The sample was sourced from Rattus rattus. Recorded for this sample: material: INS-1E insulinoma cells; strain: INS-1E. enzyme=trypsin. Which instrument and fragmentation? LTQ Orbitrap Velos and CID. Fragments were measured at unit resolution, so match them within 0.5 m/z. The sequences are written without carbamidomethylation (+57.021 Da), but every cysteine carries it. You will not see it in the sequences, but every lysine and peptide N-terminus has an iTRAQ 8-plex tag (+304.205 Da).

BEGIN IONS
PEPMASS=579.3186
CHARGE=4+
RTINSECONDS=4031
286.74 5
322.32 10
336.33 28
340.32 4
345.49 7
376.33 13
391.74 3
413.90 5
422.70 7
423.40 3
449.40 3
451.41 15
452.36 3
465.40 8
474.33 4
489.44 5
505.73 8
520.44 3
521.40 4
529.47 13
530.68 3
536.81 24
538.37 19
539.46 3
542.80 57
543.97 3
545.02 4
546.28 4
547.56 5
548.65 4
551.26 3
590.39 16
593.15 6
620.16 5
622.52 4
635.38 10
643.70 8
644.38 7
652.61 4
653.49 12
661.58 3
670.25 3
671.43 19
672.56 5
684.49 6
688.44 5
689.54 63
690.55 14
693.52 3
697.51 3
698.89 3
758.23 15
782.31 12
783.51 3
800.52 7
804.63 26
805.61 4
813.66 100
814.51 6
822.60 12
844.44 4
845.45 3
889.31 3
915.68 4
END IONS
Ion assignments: 451.41: y1+ | 653.49: y3+ | 800.52: y4+ | 813.66: y11++ | 376.33: b1+ | 489.44: b2+ | 590.39: b3+ | 689.54: b4+ | 915.68: b6+ | 684.49: b10++ | 758.23: b11++ | 520.44: y2-H2O+ | 521.40: y2-NH3+ | 804.63: y11-H2O++ | 671.43: b4-H2O+ | 822.60: b12-H2O++ | 538.37: y2+ or y6++ | 452.36: y1+ iso1 | 672.56: b4-H2O+ iso1 | 690.55: b4+ iso1
Peptide call: ALTVPELT(-18.01)QQM(+15.99)FDSK
Posterior probability: 0.35
Not ruled out: ALTVPE(-18.01)LTQQM(+15.99)FDSK (0.30); ALT(-18.01)VPELTQQM(+15.99)FDSK (0.10); ALTVPELTQQM(+15.99)FD(-18.01)SK (0.05)